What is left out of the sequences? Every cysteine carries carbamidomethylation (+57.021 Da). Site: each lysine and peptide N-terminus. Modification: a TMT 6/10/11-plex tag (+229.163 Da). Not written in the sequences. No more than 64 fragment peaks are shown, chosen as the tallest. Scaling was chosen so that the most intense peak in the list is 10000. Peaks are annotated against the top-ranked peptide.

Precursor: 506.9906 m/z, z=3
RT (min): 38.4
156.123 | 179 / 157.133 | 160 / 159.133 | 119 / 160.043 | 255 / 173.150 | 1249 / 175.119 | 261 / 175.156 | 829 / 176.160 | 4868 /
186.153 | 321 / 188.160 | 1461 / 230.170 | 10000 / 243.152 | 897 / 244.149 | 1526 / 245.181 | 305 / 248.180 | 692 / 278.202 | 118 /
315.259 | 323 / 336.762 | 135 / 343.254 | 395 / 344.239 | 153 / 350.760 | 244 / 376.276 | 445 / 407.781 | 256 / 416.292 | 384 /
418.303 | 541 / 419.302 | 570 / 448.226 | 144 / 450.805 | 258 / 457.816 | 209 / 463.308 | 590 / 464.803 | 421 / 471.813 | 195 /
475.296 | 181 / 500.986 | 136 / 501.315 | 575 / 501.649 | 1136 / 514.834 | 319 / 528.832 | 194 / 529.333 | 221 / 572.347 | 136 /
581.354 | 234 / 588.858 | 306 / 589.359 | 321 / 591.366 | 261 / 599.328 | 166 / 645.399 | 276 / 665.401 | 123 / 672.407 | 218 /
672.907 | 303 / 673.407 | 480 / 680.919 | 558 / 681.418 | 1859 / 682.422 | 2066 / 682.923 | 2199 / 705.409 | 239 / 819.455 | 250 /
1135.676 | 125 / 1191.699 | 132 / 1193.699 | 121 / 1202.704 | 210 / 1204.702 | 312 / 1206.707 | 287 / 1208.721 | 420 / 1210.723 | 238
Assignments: 376.276 y_1 +K; 463.308 y_2 +S; 591.366 y_3 +Q; 705.409 y_4 +N; 819.455 y_5 +N; 588.858 y_6²⁺ +K; 343.254 b_1 +L; 350.760 b_2²⁺ +K; 407.781 b_3²⁺ +N; 464.803 b_4²⁺ +N; 528.832 b_5²⁺ +Q; 572.347 b_6²⁺ +S; 315.259 a_1; 500.986 parent-H2O³⁺; 501.315 parent-NH3³⁺; 230.170 tag ion; 529.333 b_5²⁺+i; 589.359 y_6²⁺+i
Candidates:
- LKNNQSK: 90%
Elemental formula: C58[13C]12H122N15[15N]3O18 | Monoisotopic mass: 1517.9498 Da | Precursor error: +0.1 ppm | Bonds covered: 6 of 6 | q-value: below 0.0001 | Precursor neutral mass: 1517.950 Da | Order not shown by the fragments: none

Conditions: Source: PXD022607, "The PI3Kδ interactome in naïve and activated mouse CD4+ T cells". Species: Mus musculus. Streptavidin pull-down of p110δ-AviTag or control from lysates; in-gel trypsin digestion; TMT10plex labelling; high-pH reversed-phase fractionation; nLC-MS/MS on Q Exactive Plus with HCD. Conditions of this sample: material: CD4+ T cell blasts; extract: streptavidin affinity purification; mixed: p110δ-AviTag vs control pull-down, unstimulated vs TCR-stimulated. Digestion of the proteins employed trypsin. The measurements used Q Exactive Plus as the mass spectrometer and HCD for fragmentation.